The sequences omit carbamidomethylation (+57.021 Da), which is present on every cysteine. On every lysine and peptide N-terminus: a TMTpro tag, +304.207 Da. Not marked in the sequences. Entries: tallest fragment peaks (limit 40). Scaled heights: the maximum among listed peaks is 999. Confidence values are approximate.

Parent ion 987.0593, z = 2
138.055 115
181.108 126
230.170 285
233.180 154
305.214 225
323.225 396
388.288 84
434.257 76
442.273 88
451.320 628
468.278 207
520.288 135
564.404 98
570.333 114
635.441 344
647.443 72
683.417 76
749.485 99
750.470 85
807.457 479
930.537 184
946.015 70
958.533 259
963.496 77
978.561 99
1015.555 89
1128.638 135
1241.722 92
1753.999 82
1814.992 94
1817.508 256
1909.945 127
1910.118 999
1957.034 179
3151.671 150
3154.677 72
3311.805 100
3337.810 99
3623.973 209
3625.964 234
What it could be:
1. EALTEDVTVM[+15.9949]IK (90%)
Mods: oxidation on M10
Precursor error: -0.4 ppm
Bond coverage: 4 of 11
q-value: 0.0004
Species: Python bivittatus
Stretches of unproven order: A2-D6, V7-M10
Labelled peaks: whole tag at 305.214, b1+ at 434.257, y1+ at 451.320, y2+ at 564.404, y3-CH4SO+ at 647.443, b6+ at 963.496, precursor-NH3++ at 978.561

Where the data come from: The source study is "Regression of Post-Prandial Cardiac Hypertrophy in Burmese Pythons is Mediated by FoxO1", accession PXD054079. This one is from Python bivittatus. Experimental condition: material: heart ventricle tissue; mixed: pooled feeding timepoints (TMT multiplex). The enzyme used for digestion was trypsin. The instrument in this experiment was Q Exactive HF-X. Processing: isotope clusters collapsed and converted to charge 1; other peaks left as measured.